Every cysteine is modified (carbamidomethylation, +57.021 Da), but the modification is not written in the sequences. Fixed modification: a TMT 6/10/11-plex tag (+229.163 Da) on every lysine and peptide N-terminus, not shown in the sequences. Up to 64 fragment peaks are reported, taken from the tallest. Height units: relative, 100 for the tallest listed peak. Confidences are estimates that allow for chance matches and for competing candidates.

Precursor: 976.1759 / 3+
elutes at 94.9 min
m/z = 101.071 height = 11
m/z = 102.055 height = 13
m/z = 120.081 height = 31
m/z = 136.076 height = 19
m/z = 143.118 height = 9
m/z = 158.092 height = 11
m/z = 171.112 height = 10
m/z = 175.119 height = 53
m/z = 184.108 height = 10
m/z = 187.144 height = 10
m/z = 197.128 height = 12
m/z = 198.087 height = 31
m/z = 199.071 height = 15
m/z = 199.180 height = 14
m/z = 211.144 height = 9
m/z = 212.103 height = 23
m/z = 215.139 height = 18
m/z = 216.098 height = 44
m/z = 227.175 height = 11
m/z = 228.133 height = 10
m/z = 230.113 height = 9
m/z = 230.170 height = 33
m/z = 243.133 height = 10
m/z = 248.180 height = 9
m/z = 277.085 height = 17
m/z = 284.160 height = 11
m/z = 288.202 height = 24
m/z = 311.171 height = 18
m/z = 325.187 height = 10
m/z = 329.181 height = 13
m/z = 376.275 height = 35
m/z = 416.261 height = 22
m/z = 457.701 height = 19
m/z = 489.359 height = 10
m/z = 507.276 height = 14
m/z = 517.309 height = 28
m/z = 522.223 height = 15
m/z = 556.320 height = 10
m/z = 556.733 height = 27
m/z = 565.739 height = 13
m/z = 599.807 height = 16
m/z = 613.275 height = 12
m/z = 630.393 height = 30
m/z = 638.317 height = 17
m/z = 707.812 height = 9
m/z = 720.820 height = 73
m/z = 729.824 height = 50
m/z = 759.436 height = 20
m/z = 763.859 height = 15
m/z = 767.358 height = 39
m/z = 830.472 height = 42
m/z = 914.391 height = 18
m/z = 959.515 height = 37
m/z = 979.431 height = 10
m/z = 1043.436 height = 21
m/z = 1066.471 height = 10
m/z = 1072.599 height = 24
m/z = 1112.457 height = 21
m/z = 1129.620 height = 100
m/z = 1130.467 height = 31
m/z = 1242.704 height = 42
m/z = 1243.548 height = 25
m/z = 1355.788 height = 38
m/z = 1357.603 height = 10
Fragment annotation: 175.119 -> y(1) +R | 288.202 -> y(2) +L | 416.261 -> y(3) +Q | 517.309 -> y(4) +T | 630.393 -> y(5) +L | 759.436 -> y(6) +E | 830.472 -> y(7) +A | 959.515 -> y(8) +E | 1072.599 -> y(9) +L | 1129.620 -> y(10) +G | 1242.704 -> y(11) +L | 1355.788 -> y(12) +I | 507.276 -> b(2) +YN | 638.317 -> b(3) +M | 767.358 -> b(4) +E | 914.391 -> b(5) +M(+15.99) | 1043.436 -> b(6) +E | 1130.467 -> b(7) +S | 1243.548 -> b(8) +L | 1357.603 -> b(9) +N | 158.092 -> y(1)-NH3 | 1066.471 -> b(7)-CH4SO | 1112.457 -> b(7)-H2O | 143.118 -> LG-CO internal | 171.112 -> LG internal | 187.144 -> TI-CO internal | 197.128 -> TI-H2O internal | 198.087 -> NT-H2O internal | 199.180 -> II-CO internal | 212.103 -> TQ-H2O internal | 215.139 -> TI internal | 216.098 -> NT internal | 227.175 -> II internal | 228.133 -> LN internal | 230.113 -> TQ internal | 243.133 -> LE internal | 277.085 -> EM(+15.99) internal | 311.171 -> LNT-H2O internal | 329.181 -> LNT internal | 101.071 -> immonium Q | 102.055 -> immonium E | 136.076 -> immonium Y | 230.170 -> whole tag
Shortlist:
1) YNMEM(+15.99)ESLNTIILGLEAELTQLR: 0.99
Modified residues: oxidation on M5 | Calculated mass: 2925.5030 Da | Intensity explained: 71% | Organism: Oreochromis niloticus | Observed mass: 2925.506 Da | Order not shown by the fragments: Y1-N2, T10-I11

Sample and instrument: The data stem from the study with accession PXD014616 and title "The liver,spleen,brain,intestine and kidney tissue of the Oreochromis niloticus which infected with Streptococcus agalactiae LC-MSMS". The sample analysed here came from Oreochromis niloticus niloticus. Tissue lysis in urea/SDS, reduction, alkylation, trypsin digestion, TMT labelling, pooling, high-pH reversed-phase fractionation, then nanoLC C18 with Q Exactive MS/MS (m/z 350-1300). The sample: fraction: 10. The proteins were cleaved with trypsin. MS instrument: Q Exactive | fragmentation: HCD.